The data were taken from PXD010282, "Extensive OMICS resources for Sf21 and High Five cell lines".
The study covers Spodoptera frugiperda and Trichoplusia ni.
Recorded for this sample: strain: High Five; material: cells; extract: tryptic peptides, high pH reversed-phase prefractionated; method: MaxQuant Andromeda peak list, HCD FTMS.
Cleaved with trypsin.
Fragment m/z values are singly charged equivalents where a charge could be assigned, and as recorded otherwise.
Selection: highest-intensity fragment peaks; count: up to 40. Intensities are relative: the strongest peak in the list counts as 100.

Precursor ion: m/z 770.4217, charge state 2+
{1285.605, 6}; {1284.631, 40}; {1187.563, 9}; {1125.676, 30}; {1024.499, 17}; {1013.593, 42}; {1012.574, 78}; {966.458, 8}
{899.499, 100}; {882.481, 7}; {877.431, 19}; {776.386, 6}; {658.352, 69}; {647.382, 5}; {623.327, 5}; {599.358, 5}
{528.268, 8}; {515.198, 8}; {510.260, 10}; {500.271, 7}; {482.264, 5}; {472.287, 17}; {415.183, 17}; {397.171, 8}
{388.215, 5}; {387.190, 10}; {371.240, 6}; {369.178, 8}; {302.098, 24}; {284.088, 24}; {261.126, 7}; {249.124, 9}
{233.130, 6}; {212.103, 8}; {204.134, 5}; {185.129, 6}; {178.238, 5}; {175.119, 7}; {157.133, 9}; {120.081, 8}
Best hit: EGDLLLQIGETPVR [almost certain, 99%]
Modifications: none | Calculated mass: 1538.8304 Da | Error: -1.0 ppm | Share of listed intensity explained: 62% | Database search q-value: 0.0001 | Residues whose order the peaks leave open: E1-D3, Q7-I8, G9-E10, P12-V13
Annotated peaks:
175.119 y1 +R
371.240 y3 +PV
472.287 y4 +T
658.352 y6 +GE
899.499 y8 +QI
1012.574 y9 +L
1125.676 y10 +L
302.098 b3 +EGD
415.183 b4 +L
528.268 b5 +L
284.088 b3-H2O
397.171 b4-H2O
510.260 b5-H2O
387.190 a4
500.271 a5